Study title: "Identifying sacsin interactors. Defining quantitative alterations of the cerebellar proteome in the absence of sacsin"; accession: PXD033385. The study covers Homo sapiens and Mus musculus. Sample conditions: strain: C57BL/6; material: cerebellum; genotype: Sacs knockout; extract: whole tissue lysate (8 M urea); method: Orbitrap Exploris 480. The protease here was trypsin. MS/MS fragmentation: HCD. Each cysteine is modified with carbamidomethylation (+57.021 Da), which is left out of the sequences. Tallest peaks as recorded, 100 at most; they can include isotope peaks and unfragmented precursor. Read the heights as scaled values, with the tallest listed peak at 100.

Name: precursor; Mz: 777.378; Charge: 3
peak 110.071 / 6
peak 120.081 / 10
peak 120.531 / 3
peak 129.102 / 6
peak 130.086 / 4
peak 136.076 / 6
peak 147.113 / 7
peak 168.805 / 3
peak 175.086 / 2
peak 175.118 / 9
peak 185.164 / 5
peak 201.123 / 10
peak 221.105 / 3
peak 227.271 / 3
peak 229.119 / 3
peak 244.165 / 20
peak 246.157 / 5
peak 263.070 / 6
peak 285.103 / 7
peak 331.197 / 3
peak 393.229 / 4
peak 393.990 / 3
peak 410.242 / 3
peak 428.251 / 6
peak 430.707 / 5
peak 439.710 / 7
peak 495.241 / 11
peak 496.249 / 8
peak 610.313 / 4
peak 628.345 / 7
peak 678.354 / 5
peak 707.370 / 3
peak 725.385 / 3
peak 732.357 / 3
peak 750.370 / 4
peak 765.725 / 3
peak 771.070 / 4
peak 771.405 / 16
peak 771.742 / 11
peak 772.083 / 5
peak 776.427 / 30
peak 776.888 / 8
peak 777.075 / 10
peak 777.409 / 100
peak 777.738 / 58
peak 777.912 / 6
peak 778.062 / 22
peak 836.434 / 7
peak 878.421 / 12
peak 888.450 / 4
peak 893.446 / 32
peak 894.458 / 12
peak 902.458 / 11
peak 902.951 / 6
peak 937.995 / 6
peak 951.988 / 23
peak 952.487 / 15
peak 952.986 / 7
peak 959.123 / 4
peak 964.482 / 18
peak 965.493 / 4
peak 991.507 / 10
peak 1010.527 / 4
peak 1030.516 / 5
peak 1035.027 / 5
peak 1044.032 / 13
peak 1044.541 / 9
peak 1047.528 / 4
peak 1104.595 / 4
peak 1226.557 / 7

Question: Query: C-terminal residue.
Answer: Arginine, symbol R.

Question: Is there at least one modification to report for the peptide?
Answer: Yes, the following: oxidation on M1 and oxidation on M12.

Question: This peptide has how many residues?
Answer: Peptide length = 22 residues.

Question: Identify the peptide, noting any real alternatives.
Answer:
#1 M[Oxidation]HPLPGTQLLDM[Oxidation]AGGTGDIAFR: 99%

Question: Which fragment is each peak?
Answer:
893.446,y9
964.482,y10
878.421,b8
495.241,b4
201.123,internal LD-28
991.507,b9
120.081,imm. F
175.118,y1
496.249,b4 M+1
1226.557,y12
285.103,b2
439.710,b8^2+
836.434,y8
110.071,imm. H
263.070,internal DM[Oxidation]
430.707,b8-18^2+
678.354,y6
750.370,b7
610.313,b11^2+
965.493,y10 M+1
1047.528,y11-64
393.229,y3
1104.595,b10
229.119,internal LD
221.105,b2-64
732.357,b7-18